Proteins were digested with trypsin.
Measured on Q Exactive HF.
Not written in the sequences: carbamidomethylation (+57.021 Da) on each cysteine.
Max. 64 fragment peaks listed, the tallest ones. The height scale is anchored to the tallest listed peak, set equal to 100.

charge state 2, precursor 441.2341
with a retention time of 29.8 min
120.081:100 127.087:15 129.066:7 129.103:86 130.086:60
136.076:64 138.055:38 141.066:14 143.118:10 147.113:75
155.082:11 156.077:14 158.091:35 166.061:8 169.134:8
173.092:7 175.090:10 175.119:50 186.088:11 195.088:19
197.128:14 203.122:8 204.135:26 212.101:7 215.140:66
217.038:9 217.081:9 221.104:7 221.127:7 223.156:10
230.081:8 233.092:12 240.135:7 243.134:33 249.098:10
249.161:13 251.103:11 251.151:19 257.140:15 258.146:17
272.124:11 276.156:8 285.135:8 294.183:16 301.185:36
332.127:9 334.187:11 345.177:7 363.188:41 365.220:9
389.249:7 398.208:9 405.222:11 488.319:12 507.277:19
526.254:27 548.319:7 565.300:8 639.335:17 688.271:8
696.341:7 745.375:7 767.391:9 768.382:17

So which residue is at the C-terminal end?
Lysine (K).

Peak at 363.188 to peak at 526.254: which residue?
The step is 163.066; tyrosine (Y) has residue mass 163.063 and matches it.

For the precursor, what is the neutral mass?
880.454 Da, i.e. (m/z − 1.00728) × 2.

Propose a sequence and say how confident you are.
IEIYSEK - confident, 99%

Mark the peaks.
y1-H2O: 129.103
y1-NH3: 130.086
immonium Y: 136.076
y1: 147.113
a2: 215.140
b2: 243.134
y2-H2O: 258.146
y2: 276.156
y3-H2O: 345.177
y3: 363.188
y4: 526.254
y5: 639.335
y6: 768.382